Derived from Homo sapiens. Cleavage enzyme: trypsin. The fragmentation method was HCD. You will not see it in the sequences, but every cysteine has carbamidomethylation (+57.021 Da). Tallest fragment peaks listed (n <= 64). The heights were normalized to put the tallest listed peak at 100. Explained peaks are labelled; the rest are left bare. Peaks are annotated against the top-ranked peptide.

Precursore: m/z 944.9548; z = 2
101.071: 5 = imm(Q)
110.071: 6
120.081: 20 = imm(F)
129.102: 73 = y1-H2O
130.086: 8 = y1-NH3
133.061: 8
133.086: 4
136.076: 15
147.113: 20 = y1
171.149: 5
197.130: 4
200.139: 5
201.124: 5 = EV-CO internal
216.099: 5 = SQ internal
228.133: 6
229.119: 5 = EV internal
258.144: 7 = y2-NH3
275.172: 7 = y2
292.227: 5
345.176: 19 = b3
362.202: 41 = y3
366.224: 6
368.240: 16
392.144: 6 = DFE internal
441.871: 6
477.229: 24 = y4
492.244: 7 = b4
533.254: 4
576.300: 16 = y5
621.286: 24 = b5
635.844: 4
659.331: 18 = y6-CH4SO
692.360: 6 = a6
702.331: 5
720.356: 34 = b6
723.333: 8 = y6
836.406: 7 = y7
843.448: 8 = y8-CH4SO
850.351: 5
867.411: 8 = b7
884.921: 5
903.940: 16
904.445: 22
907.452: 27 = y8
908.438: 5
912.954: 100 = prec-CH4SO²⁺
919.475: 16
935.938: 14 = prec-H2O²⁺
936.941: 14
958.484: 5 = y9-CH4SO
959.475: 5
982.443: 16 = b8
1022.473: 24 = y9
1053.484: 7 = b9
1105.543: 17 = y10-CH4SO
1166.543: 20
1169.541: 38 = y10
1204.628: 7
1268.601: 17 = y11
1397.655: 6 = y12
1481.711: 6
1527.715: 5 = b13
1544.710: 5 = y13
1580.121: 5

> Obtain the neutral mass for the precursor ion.
Take the m/z, subtract 1.00728, multiply what remains by 2, and you get 1887.895 Da.

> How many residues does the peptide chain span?
Its length is 16 residues.

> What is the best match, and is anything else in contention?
{"KTDFEVFDALM(+15.99)VDSQK": "firm, 99%"}

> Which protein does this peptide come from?
5'-AMP-activated protein kinase subunit beta-1 (PRKAB1, Q9Y478), residues 157 to 172.